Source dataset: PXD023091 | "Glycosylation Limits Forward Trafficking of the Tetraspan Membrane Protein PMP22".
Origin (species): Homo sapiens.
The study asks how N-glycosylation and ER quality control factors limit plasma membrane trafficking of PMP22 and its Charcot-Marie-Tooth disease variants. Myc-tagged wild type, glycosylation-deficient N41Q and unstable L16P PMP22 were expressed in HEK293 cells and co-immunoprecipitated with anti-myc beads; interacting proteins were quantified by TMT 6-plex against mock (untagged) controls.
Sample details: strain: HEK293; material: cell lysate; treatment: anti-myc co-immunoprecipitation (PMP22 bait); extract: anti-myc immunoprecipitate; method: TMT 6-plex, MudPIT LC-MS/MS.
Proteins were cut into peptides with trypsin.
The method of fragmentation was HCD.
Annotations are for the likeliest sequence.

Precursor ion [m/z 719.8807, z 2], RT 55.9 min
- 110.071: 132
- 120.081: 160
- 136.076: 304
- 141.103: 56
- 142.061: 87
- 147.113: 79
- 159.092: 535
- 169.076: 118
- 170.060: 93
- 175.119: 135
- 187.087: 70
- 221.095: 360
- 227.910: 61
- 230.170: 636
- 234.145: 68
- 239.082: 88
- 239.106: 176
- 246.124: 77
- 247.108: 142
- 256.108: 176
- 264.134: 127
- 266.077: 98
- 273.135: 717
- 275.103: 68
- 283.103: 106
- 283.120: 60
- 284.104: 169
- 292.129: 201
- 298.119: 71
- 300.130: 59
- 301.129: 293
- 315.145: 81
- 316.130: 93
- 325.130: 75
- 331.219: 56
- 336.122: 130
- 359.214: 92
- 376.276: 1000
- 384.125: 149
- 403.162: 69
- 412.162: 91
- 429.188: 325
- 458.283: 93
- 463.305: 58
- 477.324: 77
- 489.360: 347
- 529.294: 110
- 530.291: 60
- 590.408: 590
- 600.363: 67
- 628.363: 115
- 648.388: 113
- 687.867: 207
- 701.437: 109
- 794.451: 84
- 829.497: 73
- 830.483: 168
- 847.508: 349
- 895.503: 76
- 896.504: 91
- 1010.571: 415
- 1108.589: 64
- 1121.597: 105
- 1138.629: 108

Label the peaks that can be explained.
376.28,y1 +K[TMT6plex]
489.36,y2 +I
590.41,y3 +T
847.51,y5 +QE
1010.57,y6 +Y
1138.63,y7 +Q
301.13,b2 +NW
429.19,b3 +Q
701.44,y4-H2O
829.50,y5-H2O
830.48,y5-NH3
1121.60,y7-NH3
283.12,b2-H2O
284.10,b2-NH3
412.16,b3-NH3
273.14,a2
264.13,internal-QY-CO
292.13,internal-QY
315.15,internal-WQ
136.08,imm. Y
159.09,imm. W
230.17,cleaved tag

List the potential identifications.
NWQYQETIK[TMT6plex] [0.99]